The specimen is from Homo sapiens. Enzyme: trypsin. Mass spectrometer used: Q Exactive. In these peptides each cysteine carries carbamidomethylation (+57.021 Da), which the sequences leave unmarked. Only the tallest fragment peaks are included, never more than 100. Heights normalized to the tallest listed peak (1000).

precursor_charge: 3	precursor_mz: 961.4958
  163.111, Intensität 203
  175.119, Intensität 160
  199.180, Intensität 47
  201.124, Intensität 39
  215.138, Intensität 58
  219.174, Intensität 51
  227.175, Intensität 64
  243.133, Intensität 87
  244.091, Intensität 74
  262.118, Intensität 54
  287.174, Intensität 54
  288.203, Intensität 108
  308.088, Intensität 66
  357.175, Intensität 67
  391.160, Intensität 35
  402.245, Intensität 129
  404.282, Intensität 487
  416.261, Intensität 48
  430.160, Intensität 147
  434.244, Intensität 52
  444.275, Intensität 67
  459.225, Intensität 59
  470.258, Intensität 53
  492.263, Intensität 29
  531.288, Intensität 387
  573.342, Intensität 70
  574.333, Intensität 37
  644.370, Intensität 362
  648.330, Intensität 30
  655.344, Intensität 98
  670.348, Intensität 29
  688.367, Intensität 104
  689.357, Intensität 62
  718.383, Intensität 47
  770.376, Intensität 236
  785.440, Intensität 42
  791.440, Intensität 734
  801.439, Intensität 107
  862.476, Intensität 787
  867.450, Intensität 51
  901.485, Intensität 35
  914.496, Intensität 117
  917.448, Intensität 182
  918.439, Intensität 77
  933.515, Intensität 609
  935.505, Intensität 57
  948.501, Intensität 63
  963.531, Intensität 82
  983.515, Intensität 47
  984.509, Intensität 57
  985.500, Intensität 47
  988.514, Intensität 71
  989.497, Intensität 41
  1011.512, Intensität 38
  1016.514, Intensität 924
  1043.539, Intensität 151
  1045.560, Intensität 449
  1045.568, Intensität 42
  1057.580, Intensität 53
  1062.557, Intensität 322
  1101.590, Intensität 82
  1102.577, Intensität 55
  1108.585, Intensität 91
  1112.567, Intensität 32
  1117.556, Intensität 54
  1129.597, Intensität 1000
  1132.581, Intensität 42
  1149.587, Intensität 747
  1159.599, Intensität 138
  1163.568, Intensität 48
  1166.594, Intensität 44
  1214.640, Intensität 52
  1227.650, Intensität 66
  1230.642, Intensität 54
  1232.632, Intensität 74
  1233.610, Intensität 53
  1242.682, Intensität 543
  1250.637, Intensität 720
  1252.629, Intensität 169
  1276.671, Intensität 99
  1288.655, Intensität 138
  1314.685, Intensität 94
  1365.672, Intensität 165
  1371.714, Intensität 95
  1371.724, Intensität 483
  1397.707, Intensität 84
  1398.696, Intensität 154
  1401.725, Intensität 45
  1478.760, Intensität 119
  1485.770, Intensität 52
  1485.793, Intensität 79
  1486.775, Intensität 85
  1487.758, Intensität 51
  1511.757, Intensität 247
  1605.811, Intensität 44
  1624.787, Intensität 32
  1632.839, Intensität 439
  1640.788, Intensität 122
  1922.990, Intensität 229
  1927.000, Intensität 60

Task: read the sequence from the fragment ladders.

The 3+ precursor at m/z 961.4958 corresponds to a neutral mass of 2881.466 Da.

y series from the C-terminal end, starting value H2O + H+ (19.018):
y1 175.119: +156.101 = R
y2 288.203: +113.084 = L/I
y3 402.245: +114.042 = N
y4 531.288: +129.043 = E
y5 644.370: +113.082 = L/I
y6 791.440: +147.070 = F
y7 862.476: +71.036 = A
y8 933.515: +71.039 = A
y9 1062.557: +129.042 = E
y10 1149.587: +87.030 = S
y11 1250.637: +101.050 = T
y12 1397.707: +147.070 = F
y13 1511.757: +114.050 = N
y14 1640.788: +129.031 = E
Last y ion to MH+: 1241.68 = a gap, left open

b ions in order from the N-terminus, measured from a proton (1.007):
b? 770.376: +769.369 = a gap, left open
b? 917.448: +147.072 = F
b? 1016.514: +99.066 = V
b? 1129.597: +113.083 = L/I
b? 1242.682: +113.085 = L/I
b? 1371.724: +129.042 = E
b? 1485.770: +114.046 = N
b? 1632.839: +147.069 = F

Reading, N- to C-terminus: <gap 769.369>FVLLENFTSEAAFLENLR (unresolved stretches are given as masses). L stands for leucine or isoleucine, which have the same mass.

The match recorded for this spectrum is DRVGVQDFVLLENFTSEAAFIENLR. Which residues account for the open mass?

769.369 = DRVGVQD (calculated 769.372)
Whole peptide: calculated 2881.461 Da, measured 2881.466.

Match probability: 99%
Peak identities: {"1129.597": "b(10)", "1016.514": "b(9)", "862.476": "y(7)", "1149.587": "y(10)", "791.440": "y(6)", "1250.637": "y(11)", "933.515": "y(8)", "1242.682": "b(11)", "1371.724": "b(12)", "1632.839": "b(14)", "531.288": "y(4)", "644.370": "y(5)", "1062.557": "y(9)", "1511.757": "y(13)", "770.376": "b(7)", "917.448": "b(8)", "175.119": "y(1)", "402.245": "y(3)", "1640.788": "y(14)", "288.203": "y(2)", "243.133": "int(LE)", "1486.775": "b(13)+i", "1397.707": "y(12)", "244.091": "int(QD)", "1232.632": "y(11)-18", "988.514": "a(9)", "357.175": "int(LEN)", "227.175": "int(LL)", "459.225": "b(8)^2", "215.138": "int(LE-28)", "262.118": "int(NF)", "1233.610": "y(11)-17", "470.258": "int(LLEN)", "1485.770": "b(13)", "867.450": "b(15)^2", "199.180": "int(LL-28)", "983.515": "y(17)^2", "391.160": "int(QDF)", "1112.567": "b(10)-17"}